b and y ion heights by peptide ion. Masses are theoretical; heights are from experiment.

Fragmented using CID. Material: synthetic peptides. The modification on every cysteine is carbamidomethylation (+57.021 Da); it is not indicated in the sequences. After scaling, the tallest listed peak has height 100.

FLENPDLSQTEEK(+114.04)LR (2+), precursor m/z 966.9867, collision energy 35
BEGIN PEAKS
> 288.203 3 "y2"
> 390.202 4 "b3"
> 504.245 16 "b4"
> 530.341 15 "y3"
> 552.786 3 "y8++"
> 601.298 2 "b5"
> 609.328 3 "y9++"
> 659.383 21 "y4"
> 666.841 2 "y10++"
> 715.368 51 "y11++"
> 716.325 8 "b6"
> 772.389 49 "y12++"
> 788.426 20 "y5"
> 829.409 21 "b7"
> 836.910 24 "y13++"
> 889.474 37 "y6"
> 893.453 4 "y14++"
> 916.441 9 "b8"
> 1017.532 26 "y7"
> 1044.500 7 "b9"
> 1104.564 88 "y8"
> 1145.547 3 "b10"
> 1217.648 29 "y9"
> 1274.590 5 "b11"
> 1332.675 10 "y10"
> 1403.633 4 "b12"
> 1429.728 100 "y11"
> 1543.771 10 "y12"
> 1645.770 5 "b13"
> 1672.814 2 "y13"
> 1758.854 7 "b14"
END PEAKS

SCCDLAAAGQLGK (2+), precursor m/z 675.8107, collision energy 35
BEGIN PEAKS
> 204.134 6 "y2"
> 248.070 9 "b2"
> 317.218 17 "y3"
> 358.208 2 "y8++"
> 408.101 7 "b3"
> 414.751 4 "y9++"
> 445.277 9 "y4"
> 472.264 4 "y10++"
> 502.298 76 "y5"
> 523.128 15 "b4"
> 552.279 7 "y11++"
> 573.336 75 "y6"
> 632.295 19 "y12++"
> 636.212 35 "b5"
> 644.373 100 "y7"
> 707.249 31 "b6"
> 715.410 84 "y8"
> 778.286 31 "b7"
> 828.494 21 "y9"
> 849.323 48 "b8"
> 906.344 8 "b9"
> 943.521 28 "y10"
> 1034.403 15 "b10"
> 1103.551 50 "y11"
> 1147.487 29 "b11"
> 1204.509 10 "b12"
END PEAKS

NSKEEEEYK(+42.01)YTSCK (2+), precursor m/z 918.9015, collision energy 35
BEGIN PEAKS
> 307.143 8 "y2"
> 330.177 2 "b3"
> 394.175 21 "y3"
> 423.677 4 "b7++"
> 459.220 13 "b4"
> 495.223 33 "y4"
> 496.231 4 "y7++"
> 588.262 13 "b5"
> 658.286 70 "y5"
> 717.305 14 "b6"
> 722.317 2 "b11++"
> 818.364 100 "y12++"
> 828.392 60 "y6"
> 845.849 1 "b13++"
> 846.348 16 "b7"
> 861.880 39 "y13++"
> 991.455 71 "y7"
> 1009.411 15 "b8"
> 1120.498 63 "y8"
> 1179.516 39 "b9"
> 1249.541 57 "y9"
> 1342.580 29 "b10"
> 1378.583 66 "y10"
> 1443.627 20 "b11"
> 1507.626 66 "y11"
> 1530.659 9 "b12"
> 1635.721 2 "y12"
> 1690.690 4 "b13"
END PEAKS

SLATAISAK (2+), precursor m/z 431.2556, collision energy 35
BEGIN PEAKS
> 147.113 1 "y1"
> 201.123 34 "b2"
> 272.160 9 "b3"
> 305.182 6 "y3"
> 331.198 1 "y7++"
> 373.208 4 "b4"
> 387.740 2 "y8++"
> 418.266 6 "y4"
> 444.245 2 "b5"
> 489.303 8 "y5"
> 557.329 3 "b6"
> 590.351 21 "y6"
> 644.361 2 "b7"
> 661.388 100 "y7"
END PEAKS

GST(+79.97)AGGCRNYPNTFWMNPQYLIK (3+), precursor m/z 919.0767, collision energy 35
BEGIN PEAKS
> 373.281 6 "y3"
> 381.231 1 "y6++"
> 397.112 1 "b4"
> 438.253 2 "y7++"
> 503.773 5 "y8++"
> 536.344 6 "y4"
> 552.700 3 "b10++"
> 596.813 4 "y9++"
> 601.226 2 "b11++"
> 658.248 2 "b12++"
> 664.403 3 "y5"
> 670.347 5 "y10++"
> 671.185 3 "b7"
> 708.772 4 "b13++"
> 720.871 3 "y11++"
> 761.456 56 "y6"
> 777.892 4 "y12++"
> 782.306 8 "b14++"
> 826.419 43 "y13++"
> 827.287 71 "b8"
> 875.499 100 "y7"
> 907.950 7 "y14++"
> 940.866 10 "b16++"
> 941.330 16 "b9"
> 997.887 7 "b17++"
> 1006.539 83 "y8"
> 1043.022 2 "y16++"
> 1046.414 4 "b18++"
> 1104.393 20 "b10"
> 1110.443 4 "b19++"
> 1123.038 2 "y17++"
> 1151.548 9 "y18++"
> 1180.059 19 "y19++"
> 1191.975 2 "b20++"
> 1192.618 62 "y9"
> 1201.446 3 "b11"
> 1215.578 5 "y20++"
> 1248.517 7 "b21++"
> 1305.059 12 "b22++"
> 1306.085 10 "y21++"
> 1315.489 2 "b12"
> 1339.687 14 "y10"
> 1440.734 5 "y11"
> 1554.777 1 "y12"
> 1563.605 2 "b14"
> 1651.830 2 "y13"
END PEAKS

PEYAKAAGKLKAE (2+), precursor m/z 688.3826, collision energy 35
BEGIN PEAKS
> 219.098 4 "y2"
> 227.103 14 "b2"
> 347.193 15 "y3"
> 390.166 26 "b3"
> 458.285 11 "y9++"
> 460.277 16 "y4"
> 461.203 27 "b4"
> 493.803 8 "y10++"
> 515.290 20 "b10++"
> 575.335 86 "y11++"
> 579.338 100 "b11++"
> 588.372 15 "y5"
> 589.298 39 "b5"
> 614.856 81 "b12++"
> 639.856 10 "y12++"
> 645.393 52 "y6"
> 660.335 24 "b6"
> 716.430 39 "y7"
> 731.372 29 "b7"
> 787.467 66 "y8"
> 788.394 38 "b8"
> 915.562 34 "y9"
> 916.489 44 "b9"
> 986.599 18 "y10"
> 1029.573 34 "b10"
> 1149.663 16 "y11"
> 1157.668 6 "b11"
> 1278.705 1 "y12"
END PEAKS

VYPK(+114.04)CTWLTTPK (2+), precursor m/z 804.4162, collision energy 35
BEGIN PEAKS
> 673.350 100 "y10++"
> 754.882 2 "y11++"
> 1006.503 2 "y8"
> 1345.693 2 "y10"
END PEAKS